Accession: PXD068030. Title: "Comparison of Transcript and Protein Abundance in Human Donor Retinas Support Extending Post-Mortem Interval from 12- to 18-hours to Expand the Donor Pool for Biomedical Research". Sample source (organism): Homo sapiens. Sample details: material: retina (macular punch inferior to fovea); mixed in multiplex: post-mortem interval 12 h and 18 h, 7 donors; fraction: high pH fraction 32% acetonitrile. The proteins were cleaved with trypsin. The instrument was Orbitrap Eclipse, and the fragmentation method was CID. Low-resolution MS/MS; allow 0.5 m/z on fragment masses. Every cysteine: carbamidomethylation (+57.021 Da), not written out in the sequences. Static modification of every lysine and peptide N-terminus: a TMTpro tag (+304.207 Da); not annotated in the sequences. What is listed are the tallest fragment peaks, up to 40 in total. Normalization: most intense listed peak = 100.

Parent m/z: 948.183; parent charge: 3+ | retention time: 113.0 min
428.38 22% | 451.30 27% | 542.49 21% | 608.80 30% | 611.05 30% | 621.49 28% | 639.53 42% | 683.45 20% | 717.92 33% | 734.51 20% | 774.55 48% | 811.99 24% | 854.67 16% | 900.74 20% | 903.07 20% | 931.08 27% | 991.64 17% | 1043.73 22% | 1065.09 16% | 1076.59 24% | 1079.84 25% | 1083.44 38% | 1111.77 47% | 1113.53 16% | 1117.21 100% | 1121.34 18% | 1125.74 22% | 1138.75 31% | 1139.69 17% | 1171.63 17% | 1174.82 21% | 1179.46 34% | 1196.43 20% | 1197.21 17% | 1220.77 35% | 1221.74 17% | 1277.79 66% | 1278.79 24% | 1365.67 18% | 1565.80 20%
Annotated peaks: 451.30 y1 +K | 621.49 y3 +GL | 734.51 y4 +L | 1220.77 y8 | 611.05 y8^2+ | 1277.79 y9 +G | 639.53 y9^2+ | 1076.59 b6 | 1365.67 b9 +TGM | 683.45 b9^2+ | 1565.80 b11 +SI | 811.99 b12^2+ +G | 1111.77 b17^2+ | 717.92 b10-18^2+ | 774.55 b11-18^2+ | 1221.74 y8 isotope | 1278.79 y9 isotope
First choice: N[+0.9840]WIEEVTGMSIGPNFQLGLK [likely, 75%]; alternatively something else [long shot, 25%]
Neutral mass: 2841.527 Da